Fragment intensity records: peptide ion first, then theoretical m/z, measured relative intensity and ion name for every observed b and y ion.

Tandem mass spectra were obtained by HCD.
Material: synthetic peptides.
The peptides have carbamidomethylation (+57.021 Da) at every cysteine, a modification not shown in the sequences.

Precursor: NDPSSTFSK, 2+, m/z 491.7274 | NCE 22
230.077 0.510 (b2)
234.145 0.020 (y2)
327.130 0.020 (b3)
377.193 0.790 (y7^2+)
381.213 0.010 (y3)
434.706 0.080 (y8^2+)
482.261 0.030 (y4)
569.293 0.030 (y5)
656.325 0.070 (y6)
753.378 1.000 (y7)
868.405 0.030 (y8)

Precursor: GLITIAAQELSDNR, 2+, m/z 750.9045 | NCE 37
171.113 0.230 (b2)
175.119 0.160 (y1)
284.197 0.200 (b3)
289.162 0.940 (y2)
385.245 0.280 (b4)
404.189 0.070 (y3)
491.221 0.200 (y4)
498.329 0.020 (b5)
569.366 0.020 (b6)
604.305 0.270 (y5)
733.348 0.220 (y6)
861.406 0.230 (y7)
932.443 0.560 (y8)
1003.480 1.000 (y9)
1116.564 0.240 (y10)
1217.612 0.310 (y11)
1330.696 0.030 (y12)

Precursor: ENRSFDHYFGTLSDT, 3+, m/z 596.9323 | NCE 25
120.066 0.650 (y1)
235.092 0.380 (y2)
322.124 0.080 (y3)
400.194 0.020 (b3)
435.209 0.020 (y4)
443.694 0.210 (b7^2+)
525.225 0.280 (b8^2+)
598.760 0.210 (b9^2+)
627.270 0.220 (b10^2+)
634.294 0.020 (b5)
677.794 0.750 (b11^2+)
734.336 0.400 (b12^2+)
749.321 0.110 (b6)
777.852 0.480 (b13^2+)
835.366 1.000 (b14^2+)
886.380 0.100 (b7)
1049.443 0.060 (b8)
1196.512 0.020 (b9)

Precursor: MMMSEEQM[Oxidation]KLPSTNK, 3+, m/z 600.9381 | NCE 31
147.113 0.110 (y1)
261.156 0.150 (y2)
263.088 0.570 (b2)
273.648 0.020 (y5^2+)
362.203 0.100 (y3)
394.129 0.030 (b3)
449.235 0.090 (y4)
531.784 0.030 (y9^2+)
546.288 1.000 (y5)
596.306 0.090 (y10^2+)
659.372 0.170 (y6)
660.827 0.100 (y11^2+)
704.343 0.490 (y12^2+)
769.863 0.830 (y13^2+)
787.467 0.110 (y7)
835.383 0.280 (y14^2+)
934.503 0.070 (y8)
1062.561 0.030 (y9)
1191.604 0.020 (y10)
1407.678 0.020 (y12)

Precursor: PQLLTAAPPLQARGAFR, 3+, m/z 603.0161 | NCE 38
175.119 0.180 (y1)
226.119 1.000 (b2)
339.203 0.390 (b3)
450.246 0.070 (y4)
452.287 0.040 (b4)
508.293 0.080 (y9^2+)
556.820 0.690 (y10^2+)
592.338 0.250 (y11^2+)
606.347 0.010 (y5)
627.857 0.300 (y12^2+)
677.384 0.020 (y6)
678.381 0.550 (y13^2+)
734.923 0.370 (y14^2+)
791.465 0.280 (y15^2+)
792.461 0.070 (b8)
855.494 0.040 (y16^2+)
1015.580 0.050 (y9)
1112.632 0.110 (y10)
1183.669 0.010 (y11)
1254.707 0.010 (y12)